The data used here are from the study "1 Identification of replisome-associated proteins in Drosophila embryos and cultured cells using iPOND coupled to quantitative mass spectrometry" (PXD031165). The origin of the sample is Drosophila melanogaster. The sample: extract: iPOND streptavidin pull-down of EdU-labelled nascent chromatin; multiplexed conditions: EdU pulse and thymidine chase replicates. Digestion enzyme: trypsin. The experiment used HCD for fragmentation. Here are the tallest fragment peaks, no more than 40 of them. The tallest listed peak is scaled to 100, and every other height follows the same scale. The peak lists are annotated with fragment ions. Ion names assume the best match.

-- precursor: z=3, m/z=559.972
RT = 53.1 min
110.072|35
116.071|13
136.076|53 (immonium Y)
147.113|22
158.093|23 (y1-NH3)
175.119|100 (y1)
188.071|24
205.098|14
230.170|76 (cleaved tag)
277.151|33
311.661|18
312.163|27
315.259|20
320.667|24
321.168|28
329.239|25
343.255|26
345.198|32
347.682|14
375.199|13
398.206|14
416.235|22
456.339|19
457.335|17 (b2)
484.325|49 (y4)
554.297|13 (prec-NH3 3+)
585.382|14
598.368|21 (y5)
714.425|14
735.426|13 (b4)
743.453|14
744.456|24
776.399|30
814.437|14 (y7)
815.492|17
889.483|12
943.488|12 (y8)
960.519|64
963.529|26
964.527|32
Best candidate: VK[TMT6plex]YDESENPVIR 99%
PTMs: a TMT 6/10/11-plex tag on K2 | Intensity explained: 37% | Backbone bonds with an ion: 6 of 11 | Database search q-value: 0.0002